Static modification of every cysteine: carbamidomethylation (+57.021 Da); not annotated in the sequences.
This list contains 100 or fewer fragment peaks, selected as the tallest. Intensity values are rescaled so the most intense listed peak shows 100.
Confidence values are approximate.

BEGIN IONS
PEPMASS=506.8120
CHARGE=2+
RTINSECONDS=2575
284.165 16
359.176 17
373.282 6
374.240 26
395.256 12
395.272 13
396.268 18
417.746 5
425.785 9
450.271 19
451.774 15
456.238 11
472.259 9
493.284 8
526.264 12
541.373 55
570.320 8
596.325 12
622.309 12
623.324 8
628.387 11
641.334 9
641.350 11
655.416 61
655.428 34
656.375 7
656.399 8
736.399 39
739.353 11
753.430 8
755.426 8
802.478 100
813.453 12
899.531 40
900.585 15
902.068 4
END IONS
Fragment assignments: [(373.28, "y3"), (541.37, "y5"), (655.42, "y6"), (802.48, "y7"), (899.53, "y8"), (450.27, "y8^2"), (472.26, "b4"), (753.43, "b7"), (623.32, "b6-17"), (736.40, "b7-17")]
ID: LPFNPALLK
Probability correct: 0.99
Mods: none
Calculated mass: 1011.6117 Da
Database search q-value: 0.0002
Neutral mass: 1011.609 Da

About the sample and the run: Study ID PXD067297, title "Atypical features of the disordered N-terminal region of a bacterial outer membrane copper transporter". Organism: Caulobacter vibrioides NA1000. Caulobacter vibrioides strains with mutated or truncated PcoB (outer membrane copper transporter) and PcoA were compared by proteomics of periplasmic/outer membrane fractions. The study asks how the PcoB N-terminal domain affects PcoA and PcoB abundance and stability. Periplasmic/OM extraction with Zwittergent, FASP digestion with trypsin or trypsin/Glu-C, nanoElute C18 column, timsTOF Pro PASEF, Mascot search. Conditions of this sample: strain: NA1000; medium: PYE. Protease: trypsin. Spectrometer: timsTOF Pro.